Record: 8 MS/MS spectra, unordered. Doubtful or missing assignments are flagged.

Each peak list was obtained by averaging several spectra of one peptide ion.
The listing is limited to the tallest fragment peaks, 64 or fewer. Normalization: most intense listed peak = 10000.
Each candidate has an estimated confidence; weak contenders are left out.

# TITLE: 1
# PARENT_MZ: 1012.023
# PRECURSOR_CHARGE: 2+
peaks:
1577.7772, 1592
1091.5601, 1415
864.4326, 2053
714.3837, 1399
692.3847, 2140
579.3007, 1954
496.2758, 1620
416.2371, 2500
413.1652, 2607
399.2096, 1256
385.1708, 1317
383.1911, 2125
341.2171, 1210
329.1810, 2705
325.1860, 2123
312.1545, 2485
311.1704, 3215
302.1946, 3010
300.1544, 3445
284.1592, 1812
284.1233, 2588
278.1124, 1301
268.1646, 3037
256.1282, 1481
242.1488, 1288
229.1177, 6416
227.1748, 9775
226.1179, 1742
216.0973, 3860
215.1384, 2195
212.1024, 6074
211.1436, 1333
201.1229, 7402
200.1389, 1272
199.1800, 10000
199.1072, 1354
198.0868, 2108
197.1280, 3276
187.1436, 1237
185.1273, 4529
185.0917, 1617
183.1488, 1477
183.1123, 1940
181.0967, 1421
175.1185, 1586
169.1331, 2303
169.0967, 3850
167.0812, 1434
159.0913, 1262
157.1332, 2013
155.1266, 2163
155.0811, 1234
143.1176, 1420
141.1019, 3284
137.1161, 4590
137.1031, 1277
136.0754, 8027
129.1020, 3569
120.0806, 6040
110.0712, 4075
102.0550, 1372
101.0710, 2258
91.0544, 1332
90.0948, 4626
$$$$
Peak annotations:
b2 +IL: 227.1748
a2: 199.1800
immonium Q: 101.0710
immonium F: 120.0806
immonium Y: 136.0754
Peptide candidates:
#1 ILINTPASQGGIGDLYN(+0.98)FK(+0.98), 0.25
#2 ILIN(+0.98)TPASQGGIGDLYNFK(+0.98), 0.25
#3 ILINTPASQ(+0.98)GGIGDLYNFK(+0.98), 0.10
Positional isomers that this scan does not fully resolve.

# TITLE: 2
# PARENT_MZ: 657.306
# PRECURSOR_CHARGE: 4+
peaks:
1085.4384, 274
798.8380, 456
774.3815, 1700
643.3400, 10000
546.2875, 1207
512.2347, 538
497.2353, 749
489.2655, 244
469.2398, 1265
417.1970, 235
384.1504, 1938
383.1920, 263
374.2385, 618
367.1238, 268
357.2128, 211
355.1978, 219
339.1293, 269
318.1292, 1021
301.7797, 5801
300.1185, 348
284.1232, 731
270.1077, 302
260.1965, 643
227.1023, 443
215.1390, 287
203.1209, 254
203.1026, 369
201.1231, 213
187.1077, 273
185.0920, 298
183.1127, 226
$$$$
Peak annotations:
y2 +IK: 260.1965
y3 +N: 374.2385
y4 +D: 489.2655
y5 +G: 546.2875
y6 +P: 643.3400
y7 +M: 774.3815
b2 +TT: 203.1026
b3 +D: 318.1292
b4 +V: 417.1970
y3-17: 357.2128
b2-18: 185.0920
b3-18: 300.1185
int(TI): 215.1390
int(PE): 227.1023
int(PGD): 270.1077
int(PEG): 284.1232
int(PEGV): 383.1920
int(PGDN): 384.1504
int(PGDNI): 497.2353
int(PEGVE): 512.2347
Peptide candidates:
#1 TTDVT(+79.97)GTIELPEGVEMVMPGDNIK, 0.45
#2 TTDVTGT(+79.97)IELPEGVEMVMPGDNIK, 0.45
Positional isomers that this scan does not fully resolve.

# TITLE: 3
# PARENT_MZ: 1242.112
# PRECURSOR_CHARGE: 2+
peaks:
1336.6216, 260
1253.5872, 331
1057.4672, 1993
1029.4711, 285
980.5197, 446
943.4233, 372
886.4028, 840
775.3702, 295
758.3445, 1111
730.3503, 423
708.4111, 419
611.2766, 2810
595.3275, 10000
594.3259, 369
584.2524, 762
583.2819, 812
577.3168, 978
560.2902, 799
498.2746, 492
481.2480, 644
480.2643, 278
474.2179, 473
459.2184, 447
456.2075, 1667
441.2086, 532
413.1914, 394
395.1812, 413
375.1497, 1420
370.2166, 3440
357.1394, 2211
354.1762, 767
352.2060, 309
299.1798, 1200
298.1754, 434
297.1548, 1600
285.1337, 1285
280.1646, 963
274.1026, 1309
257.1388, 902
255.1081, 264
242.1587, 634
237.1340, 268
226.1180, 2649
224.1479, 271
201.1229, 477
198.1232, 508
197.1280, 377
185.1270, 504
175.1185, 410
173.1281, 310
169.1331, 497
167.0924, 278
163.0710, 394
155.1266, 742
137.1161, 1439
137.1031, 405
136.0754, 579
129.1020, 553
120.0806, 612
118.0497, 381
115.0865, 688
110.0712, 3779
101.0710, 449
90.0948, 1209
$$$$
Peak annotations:
b2 +(+58.01)-SQ: 274.1026
b3 +T: 375.1497
b4 +V: 474.2179
b5 +H: 611.2766
b6 +F: 758.3445
b7 +Q: 886.4028
b8 +G: 943.4233
b9 +N: 1057.4672
b11 +PV: 1253.5872
b3-18: 357.1394
b4-18: 456.2075
b12-18: 1336.6216
a1: 118.0497
a5: 583.2819
a6: 730.3503
a9: 1029.4711
int(PVT-18): 280.1646
int(PQA): 297.1548
int(PVT): 298.1754
int(PQAG): 354.1762
int(HFQ): 413.1914
int(PQAGS): 441.2086
immonium Q: 101.0710
immonium H: 110.0712
immonium F: 120.0806
Peptide candidates:
#1 (+58.01)-SQTVHFQGNPVTVANSIPQAGSK(+58.01), 0.90
PTMs: carboxymethylation on the N-terminus and carboxymethylation on K23; Bonds covered: 9 of 22; Source protein: Thiol peroxidase (tpx, P0A862)

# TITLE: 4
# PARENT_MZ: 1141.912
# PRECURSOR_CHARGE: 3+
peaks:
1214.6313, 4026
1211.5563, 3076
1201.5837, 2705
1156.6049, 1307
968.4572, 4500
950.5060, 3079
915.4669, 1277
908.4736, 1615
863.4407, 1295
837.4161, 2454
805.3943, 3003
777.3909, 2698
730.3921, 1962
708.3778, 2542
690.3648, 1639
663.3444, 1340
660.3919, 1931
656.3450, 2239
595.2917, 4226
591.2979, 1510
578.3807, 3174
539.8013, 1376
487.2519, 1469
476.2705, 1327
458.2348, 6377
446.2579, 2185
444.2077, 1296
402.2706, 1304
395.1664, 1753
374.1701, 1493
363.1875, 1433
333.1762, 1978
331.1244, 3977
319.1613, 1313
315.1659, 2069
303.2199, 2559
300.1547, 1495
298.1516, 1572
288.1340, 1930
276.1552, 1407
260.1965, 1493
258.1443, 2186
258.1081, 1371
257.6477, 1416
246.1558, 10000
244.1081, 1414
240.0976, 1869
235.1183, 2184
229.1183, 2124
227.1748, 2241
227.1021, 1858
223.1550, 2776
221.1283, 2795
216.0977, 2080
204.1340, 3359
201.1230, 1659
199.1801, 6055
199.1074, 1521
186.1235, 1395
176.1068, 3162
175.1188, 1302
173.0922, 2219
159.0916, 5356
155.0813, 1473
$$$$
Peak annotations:
y1 +R: 175.1188
y2 +A: 246.1558
y4 +PD: 458.2348
y5 +H: 595.2917
y5(2+): 298.1516
y6 +I: 708.3778
y7 +E: 837.4161
y8 +L: 950.5060
y9(2+) +K: 539.8013
y6-18: 690.3648
b2-98: 155.0813
immonium W: 159.0916
Peptide candidates:
#1 T(+79.97)AEEAIFAAHLAREALGTNWLKLEIHPDAR, 0.85
#2 TAEEAIFAAHLAREALGT(+79.97)NWLKLEIHPDAR, 0.05
Positional isomers that this scan does not fully resolve.
PTMs: phosphorylation on T1; Bonds covered: 8 of 29; Source protein: Thiazole synthase (thiG, P30139)

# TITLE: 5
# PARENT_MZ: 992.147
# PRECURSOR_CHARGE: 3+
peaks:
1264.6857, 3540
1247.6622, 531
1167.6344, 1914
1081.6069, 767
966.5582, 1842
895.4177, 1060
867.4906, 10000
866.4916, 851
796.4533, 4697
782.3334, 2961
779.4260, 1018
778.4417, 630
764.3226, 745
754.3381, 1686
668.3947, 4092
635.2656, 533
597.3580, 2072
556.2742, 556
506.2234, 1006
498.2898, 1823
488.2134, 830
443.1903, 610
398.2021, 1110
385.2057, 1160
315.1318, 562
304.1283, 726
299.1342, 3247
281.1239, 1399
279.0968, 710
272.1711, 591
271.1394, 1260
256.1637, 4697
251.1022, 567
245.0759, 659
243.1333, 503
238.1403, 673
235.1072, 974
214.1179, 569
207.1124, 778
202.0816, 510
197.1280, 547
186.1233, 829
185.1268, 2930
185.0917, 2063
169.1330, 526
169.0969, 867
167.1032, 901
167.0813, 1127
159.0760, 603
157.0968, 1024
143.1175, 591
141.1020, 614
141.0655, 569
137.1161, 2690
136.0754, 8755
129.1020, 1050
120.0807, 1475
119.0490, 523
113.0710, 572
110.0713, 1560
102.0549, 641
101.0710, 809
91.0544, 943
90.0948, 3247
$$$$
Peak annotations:
y16(2+): 895.4177
b2 +AS: 159.0760
y9-18(2+): 498.2898
b2-18: 141.0655
b3-18: 304.1283
immonium Q: 101.0710
immonium E: 102.0549
immonium F: 120.0807
immonium Y: 136.0754
Peptide candidates:
#1 ASYTM(+57.02)EFLK(+57.02)YDEAPSNVAQAVIEAR(+57.02), 0.25
#2 ASYTM(+57.02)EFLKYDEAPSNVAQAVIE(+57.02)AR(+57.02), 0.05
#3 ASYTM(+57.02)E(+57.02)FLKYDEAPSNVAQAVIEAR(+57.02), 0.05
#4 ASYTM(+57.02)EFLKYDE(+57.02)APSNVAQAVIEAR(+57.02), 0.05
Positional isomers that this scan does not fully resolve.

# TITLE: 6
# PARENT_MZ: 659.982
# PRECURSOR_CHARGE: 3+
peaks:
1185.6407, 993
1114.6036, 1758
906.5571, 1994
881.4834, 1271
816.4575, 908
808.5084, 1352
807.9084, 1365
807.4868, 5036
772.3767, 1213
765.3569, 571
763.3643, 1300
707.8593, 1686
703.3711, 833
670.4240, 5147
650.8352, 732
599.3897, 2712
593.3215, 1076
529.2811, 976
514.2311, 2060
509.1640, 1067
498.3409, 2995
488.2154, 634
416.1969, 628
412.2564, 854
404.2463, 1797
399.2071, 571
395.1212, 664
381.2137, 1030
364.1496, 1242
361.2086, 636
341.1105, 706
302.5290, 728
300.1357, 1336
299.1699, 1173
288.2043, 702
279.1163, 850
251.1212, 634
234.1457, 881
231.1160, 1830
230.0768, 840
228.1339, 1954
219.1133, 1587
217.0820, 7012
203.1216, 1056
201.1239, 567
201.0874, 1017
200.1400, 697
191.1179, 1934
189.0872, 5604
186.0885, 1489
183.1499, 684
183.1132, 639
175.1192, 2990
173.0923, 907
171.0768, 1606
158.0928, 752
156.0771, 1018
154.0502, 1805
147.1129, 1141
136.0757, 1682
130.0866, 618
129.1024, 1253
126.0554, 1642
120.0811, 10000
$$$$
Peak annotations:
y1 +R: 175.1192
y2 +I: 288.2043
y4 +PL: 498.3409
y5 +T: 599.3897
y6 +A: 670.4240
y7 +H: 807.4868
y7(2+): 404.2463
y8 +V: 906.5571
y9 +Y(+44.99): 1114.6036
y10 +A: 1185.6407
y10(2+): 593.3215
y11(2+) +D: 650.8352
y12(2+) +N: 707.8593
y13(2+) +E: 772.3767
y14(2+) +A: 807.9084
b2 +SE: 217.0820
b3 +F: 364.1496
y1-17: 158.0928
a2: 189.0872
int(AT): 173.0923
int(FA-28): 191.1179
int(AE): 201.0874
int(FA): 219.1133
int(ND): 230.0768
int(DAY(+44.99)): 395.1212
int(NDAY(+44.99)): 509.1640
immonium F: 120.0811
immonium Y: 136.0757
Peptide candidates:
#1 SEFAENDAY(+44.99)VHATPLIR, 0.99
PTMs: nitration on Y9; Bonds covered: 14 of 16; Source protein: Dihydrolipoyllysine-residue acetyltransferase component of pyruvate dehydrogenase complex (aceF, P06959)

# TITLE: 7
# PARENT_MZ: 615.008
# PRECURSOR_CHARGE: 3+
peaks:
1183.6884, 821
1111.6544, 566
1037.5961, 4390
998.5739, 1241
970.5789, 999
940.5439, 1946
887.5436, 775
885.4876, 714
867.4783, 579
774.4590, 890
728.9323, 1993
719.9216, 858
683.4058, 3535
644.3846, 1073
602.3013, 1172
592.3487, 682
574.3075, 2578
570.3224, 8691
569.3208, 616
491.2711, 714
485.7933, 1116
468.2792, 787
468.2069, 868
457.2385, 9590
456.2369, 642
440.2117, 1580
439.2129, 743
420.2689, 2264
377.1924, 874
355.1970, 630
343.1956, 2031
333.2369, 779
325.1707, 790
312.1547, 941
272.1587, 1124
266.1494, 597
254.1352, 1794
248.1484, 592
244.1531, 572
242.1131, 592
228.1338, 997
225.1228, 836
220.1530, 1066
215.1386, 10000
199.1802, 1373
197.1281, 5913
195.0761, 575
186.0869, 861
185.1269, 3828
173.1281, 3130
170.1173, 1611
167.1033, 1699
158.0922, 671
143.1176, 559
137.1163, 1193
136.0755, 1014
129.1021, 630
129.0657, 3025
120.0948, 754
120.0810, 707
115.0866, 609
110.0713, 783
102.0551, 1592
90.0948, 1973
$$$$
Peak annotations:
b8(2+): 457.2385
b2-18: 225.1228
b3-18: 312.1547
a1: 102.0551
a2: 215.1386
int(PGS): 242.1131
int(PGSL): 355.1970
int(PGSLL): 468.2792
Peptide candidates:
#1 EISLM(+57.02)KPGSLLINASR(+57.02), 0.40
#2 EISLMK(+57.02)PGSLLINASR(+57.02), 0.15
Positional isomers that this scan does not fully resolve.

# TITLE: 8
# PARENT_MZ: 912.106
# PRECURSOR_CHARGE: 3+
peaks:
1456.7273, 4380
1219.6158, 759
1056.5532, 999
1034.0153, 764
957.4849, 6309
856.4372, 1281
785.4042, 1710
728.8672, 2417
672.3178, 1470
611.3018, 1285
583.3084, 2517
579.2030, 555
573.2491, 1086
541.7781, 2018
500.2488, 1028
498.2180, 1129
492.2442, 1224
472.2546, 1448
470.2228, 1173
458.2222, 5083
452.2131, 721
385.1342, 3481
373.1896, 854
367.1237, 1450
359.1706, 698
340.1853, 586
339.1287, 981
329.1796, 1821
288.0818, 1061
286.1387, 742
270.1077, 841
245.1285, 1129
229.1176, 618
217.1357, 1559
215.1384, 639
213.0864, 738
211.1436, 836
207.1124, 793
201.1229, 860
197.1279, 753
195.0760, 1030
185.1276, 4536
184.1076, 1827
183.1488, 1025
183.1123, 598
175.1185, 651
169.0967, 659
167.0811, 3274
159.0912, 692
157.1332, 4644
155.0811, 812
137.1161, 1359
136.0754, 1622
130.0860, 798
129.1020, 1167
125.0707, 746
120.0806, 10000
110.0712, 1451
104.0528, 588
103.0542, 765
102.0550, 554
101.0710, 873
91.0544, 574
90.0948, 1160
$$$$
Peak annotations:
b2 +AI: 185.1276
a2: 157.1332
int(GDL): 286.1387
int(FPN): 359.1706
int(IFPN): 472.2546
immonium E: 102.0550
immonium M: 104.0528
immonium F: 120.0806
immonium Y: 136.0754
Peptide candidates:
#1 AIFPNPNGDLLPGM(+43.99)YVTALVDEGSR(+43.99), 0.60

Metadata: Material from Escherichia coli was analysed. Which fragmentation method? HCD.